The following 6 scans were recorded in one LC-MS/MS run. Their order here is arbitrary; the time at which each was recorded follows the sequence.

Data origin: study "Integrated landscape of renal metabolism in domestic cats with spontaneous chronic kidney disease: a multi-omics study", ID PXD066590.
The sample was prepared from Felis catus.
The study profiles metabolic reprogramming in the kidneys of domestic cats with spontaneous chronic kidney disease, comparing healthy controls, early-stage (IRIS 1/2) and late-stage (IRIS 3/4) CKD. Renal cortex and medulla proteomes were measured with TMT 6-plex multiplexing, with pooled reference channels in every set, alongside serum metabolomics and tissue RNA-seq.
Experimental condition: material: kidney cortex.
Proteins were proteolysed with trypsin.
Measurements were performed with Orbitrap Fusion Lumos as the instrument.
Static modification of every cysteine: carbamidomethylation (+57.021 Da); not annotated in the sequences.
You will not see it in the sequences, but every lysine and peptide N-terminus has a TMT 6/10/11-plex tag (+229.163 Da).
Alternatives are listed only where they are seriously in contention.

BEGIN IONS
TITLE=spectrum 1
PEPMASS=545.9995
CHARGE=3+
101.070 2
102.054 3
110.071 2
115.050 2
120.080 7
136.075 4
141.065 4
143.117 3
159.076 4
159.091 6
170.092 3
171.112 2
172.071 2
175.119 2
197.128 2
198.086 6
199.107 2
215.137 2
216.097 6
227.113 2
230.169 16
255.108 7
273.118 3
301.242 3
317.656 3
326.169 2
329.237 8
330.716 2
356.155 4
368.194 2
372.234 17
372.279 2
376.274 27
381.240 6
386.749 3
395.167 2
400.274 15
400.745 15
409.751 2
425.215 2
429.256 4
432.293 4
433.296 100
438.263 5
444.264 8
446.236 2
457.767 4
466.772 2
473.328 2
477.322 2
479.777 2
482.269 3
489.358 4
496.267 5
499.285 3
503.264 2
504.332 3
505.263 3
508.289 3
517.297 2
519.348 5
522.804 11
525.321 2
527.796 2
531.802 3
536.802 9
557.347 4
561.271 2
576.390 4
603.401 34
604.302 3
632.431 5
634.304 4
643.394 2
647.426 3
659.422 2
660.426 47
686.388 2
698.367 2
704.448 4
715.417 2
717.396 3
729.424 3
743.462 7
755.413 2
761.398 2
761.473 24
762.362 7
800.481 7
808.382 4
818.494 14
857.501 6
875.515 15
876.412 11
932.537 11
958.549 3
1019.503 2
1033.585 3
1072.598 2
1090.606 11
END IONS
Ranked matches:
1) VAFITGGGTGLGK [very high]
Ions assigned: y_1 376.27 | y_2 433.30 | y_4 603.40 | y_5 704.45 | y_6++ 381.24 | y_7++ 409.75 | y_8++ 438.26 | b_1 329.24 | b_2 400.27 | b_4 660.43 | b_5 761.47 | b_6 818.49 | b_7 875.52 | b_8 932.54 | b_9 1033.59 | b_10 1090.61 | y_6-H2O++ 372.23 | y_7-H2O++ 400.75 | y_8-H2O++ 429.26 | y_9-H2O 958.55 | y_9-H2O++ 479.78 | b_5-H2O 743.46 | b_6-H2O 800.48 | b_7-H2O 857.50 | b_10-H2O 1072.60 | a_1 301.24 | a_2 372.28 | a_3 519.35 | a_4 632.43 | int GG 115.05 | int TG-H2O 141.07 | int GL-CO 143.12 | int TG 159.08 | int GL 171.11 | int GGG 172.07 | int IT-H2O 197.13 | int TGG-H2O 198.09 | int IT 215.14 | int TGG 216.10 | int TGGG 273.12 | F immonium 120.08 | whole tag 230.17
RT: 119.3 min

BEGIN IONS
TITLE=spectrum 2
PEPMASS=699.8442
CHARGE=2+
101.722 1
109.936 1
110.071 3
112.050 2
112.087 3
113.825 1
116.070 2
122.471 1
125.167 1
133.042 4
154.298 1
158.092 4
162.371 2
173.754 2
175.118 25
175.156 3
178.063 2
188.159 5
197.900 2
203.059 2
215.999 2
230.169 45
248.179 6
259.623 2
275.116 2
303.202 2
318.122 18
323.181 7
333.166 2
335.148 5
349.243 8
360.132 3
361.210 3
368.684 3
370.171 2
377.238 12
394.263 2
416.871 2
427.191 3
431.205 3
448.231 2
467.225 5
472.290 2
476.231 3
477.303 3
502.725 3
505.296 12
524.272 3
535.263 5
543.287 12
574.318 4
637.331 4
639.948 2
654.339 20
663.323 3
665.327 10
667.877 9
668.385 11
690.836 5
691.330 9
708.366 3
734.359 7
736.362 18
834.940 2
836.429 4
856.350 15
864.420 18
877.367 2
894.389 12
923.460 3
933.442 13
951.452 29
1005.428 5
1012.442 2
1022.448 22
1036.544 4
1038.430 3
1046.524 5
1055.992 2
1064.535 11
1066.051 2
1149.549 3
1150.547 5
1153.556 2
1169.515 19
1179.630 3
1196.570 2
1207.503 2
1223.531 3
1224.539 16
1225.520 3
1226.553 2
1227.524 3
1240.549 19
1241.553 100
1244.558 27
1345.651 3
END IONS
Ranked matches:
1) FQCAQSICR [very high]
Ions assigned: y_1 175.12 | y_2 335.15 | y_3 448.23 | y_4 535.26 | y_5 663.32 | y_6 734.36 | y_7 894.39 | y_8 1022.45 | b_1 377.24 | b_2 505.30 | b_3 665.33 | b_4 736.36 | b_5 864.42 | b_6 951.45 | b_7 1064.54 | y_1-NH3 158.09 | y_2-NH3 318.12 | y_3-NH3 431.21 | y_4-NH3++ 259.62 | y_7-NH3 877.37 | y_8-NH3 1005.43 | y_8-H2O++ 502.73 | b_6-H2O 933.44 | b_7-H2O 1046.52 | a_1 349.24 | a_2 477.30 | a_3 637.33 | a_4 708.37 | a_5 836.43 | a_6 923.46 | a_7 1036.54 | prec-H2O++ 690.84 | prec-NH3++ 691.33 | int QCA 360.13 | R-NH3 immonium 112.09 | C(cam) immonium 133.04 | whole tag 230.17
RT: 36.7 min

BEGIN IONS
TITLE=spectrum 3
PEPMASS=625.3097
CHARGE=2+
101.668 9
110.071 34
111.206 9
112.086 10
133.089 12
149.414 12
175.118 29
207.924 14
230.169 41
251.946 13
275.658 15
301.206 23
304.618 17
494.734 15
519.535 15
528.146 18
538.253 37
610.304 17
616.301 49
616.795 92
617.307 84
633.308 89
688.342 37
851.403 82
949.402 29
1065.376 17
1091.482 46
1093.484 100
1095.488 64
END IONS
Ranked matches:
1) ASNDAYHSR [very high]
Ions assigned: y_1 175.12 | y_5 633.31 | y_8 949.40 | b_1 301.21 | b_4 617.31 | b_5 688.34 | b_6 851.40 | b_7++ 494.73 | b_8++ 538.25 | prec-H2O++ 616.30 | prec-NH3++ 616.80 | H immonium 110.07 | R-NH3 immonium 112.09 | whole tag 230.17
RT: 15.4 min

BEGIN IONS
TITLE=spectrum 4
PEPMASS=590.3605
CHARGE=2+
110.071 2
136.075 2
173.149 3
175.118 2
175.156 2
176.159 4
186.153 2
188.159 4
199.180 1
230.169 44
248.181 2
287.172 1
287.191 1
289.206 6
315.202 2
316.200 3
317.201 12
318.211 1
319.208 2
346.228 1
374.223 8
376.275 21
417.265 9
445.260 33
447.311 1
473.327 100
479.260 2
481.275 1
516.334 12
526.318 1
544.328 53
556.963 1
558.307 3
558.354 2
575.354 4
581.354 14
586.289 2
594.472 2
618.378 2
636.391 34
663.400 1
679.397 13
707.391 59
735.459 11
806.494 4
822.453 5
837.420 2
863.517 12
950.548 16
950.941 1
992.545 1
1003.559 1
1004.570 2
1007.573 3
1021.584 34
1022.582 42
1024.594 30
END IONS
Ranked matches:
1) SGAVYPK [very high]
Ions assigned: y_1 376.28 | y_2 473.33 | y_3 636.39 | y_4 735.46 | y_5 806.49 | y_6 863.52 | b_1 317.20 | b_2 374.22 | b_3 445.26 | b_4 544.33 | b_5 707.39 | y_3-H2O 618.38 | b_4-H2O 526.32 | a_1 289.21 | a_2 346.23 | a_3 417.27 | a_4 516.33 | a_5 679.40 | prec-H2O++ 581.35 | Y immonium 136.08 | whole tag 230.17
RT: 30.4 min

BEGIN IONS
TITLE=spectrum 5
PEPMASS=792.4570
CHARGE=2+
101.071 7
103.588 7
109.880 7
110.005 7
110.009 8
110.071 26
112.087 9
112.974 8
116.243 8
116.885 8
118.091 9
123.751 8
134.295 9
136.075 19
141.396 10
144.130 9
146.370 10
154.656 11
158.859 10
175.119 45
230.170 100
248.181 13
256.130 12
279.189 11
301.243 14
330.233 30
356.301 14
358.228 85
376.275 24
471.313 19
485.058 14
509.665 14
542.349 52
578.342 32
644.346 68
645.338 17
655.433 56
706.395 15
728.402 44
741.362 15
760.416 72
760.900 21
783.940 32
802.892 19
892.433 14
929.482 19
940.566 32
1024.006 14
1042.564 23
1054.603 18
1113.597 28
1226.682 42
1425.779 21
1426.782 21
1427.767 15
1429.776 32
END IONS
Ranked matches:
1) QLAIIGDNINQR [very high]
Ions assigned: y_1 175.12 | y_5 644.35 | y_8 929.48 | y_9 1042.56 | y_10 1113.60 | y_11 1226.68 | b_1 358.23 | b_2 471.31 | b_3 542.35 | b_4 655.43 | b_7 940.57 | b_8 1054.60 | y_6-H2O 741.36 | a_1 330.23 | prec-NH3++ 783.94 | Q immonium 101.07 | R-NH3 immonium 112.09 | whole tag 230.17
RT: 91.4 min

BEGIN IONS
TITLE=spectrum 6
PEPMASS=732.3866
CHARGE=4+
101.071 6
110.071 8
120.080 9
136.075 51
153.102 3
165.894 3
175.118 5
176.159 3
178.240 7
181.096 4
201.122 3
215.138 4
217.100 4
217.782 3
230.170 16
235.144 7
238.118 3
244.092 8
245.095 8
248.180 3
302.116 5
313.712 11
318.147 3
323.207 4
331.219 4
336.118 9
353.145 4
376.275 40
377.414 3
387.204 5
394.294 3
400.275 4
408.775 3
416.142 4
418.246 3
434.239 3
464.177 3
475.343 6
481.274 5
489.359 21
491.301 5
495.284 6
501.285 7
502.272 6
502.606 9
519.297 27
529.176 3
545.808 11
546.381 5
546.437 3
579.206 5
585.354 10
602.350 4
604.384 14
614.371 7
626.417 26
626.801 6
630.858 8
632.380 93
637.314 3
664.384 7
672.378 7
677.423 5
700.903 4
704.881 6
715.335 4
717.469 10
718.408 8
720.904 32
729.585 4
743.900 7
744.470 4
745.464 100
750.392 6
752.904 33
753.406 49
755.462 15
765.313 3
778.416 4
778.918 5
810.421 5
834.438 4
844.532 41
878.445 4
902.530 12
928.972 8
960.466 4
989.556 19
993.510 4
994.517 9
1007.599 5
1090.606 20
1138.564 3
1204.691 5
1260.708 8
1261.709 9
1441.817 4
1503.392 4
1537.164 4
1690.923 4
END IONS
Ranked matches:
1) TSTLIVYGDQDPM[Oxidation]GLTSFEHLK [very high]
Ions assigned: y_1 376.28 | y_2 489.36 | y_3 626.42 | y_3++ 313.71 | y_4 755.46 | y_5 902.53 | y_6 989.56 | y_6++ 495.28 | y_7 1090.61 | y_7++ 545.81 | y_8++ 602.35 | y_9 1260.71 | y_9++ 630.86 | y_11++ 752.90 | y_11+++ 502.27 | y_12++ 810.42 | y_15++ 960.47 | b_1 331.22 | b_2 418.25 | b_3 519.30 | b_4 632.38 | b_5 745.46 | b_6 844.53 | b_7 1007.60 | y_11-CH4SO++ 720.90 | y_11-H2O++ 743.90 | y_12-CH4SO++ 778.42 | b_3-H2O 501.29 | b_4-H2O 614.37 | a_3 491.30 | a_4 604.38 | a_5 717.47 | int TL 215.14 | int PM[Oxidation]-CO 217.10 | int DQ 244.09 | int PM[Oxidation] 245.10 | int PM[Oxidation]G 302.12 | int M[Oxidation]GL 318.15 | int YGD 336.12 | int GDQD 416.14 | int YGDQ 464.18 | Q immonium 101.07 | H immonium 110.07 | F immonium 120.08 | Y immonium 136.08 | whole tag 230.17 | y_11+++ 13C 502.61 | y_11++ 13C 753.41 | y_12-CH4SO++ 13C 778.92 | y_9 13C 1261.71
RT: 133.8 min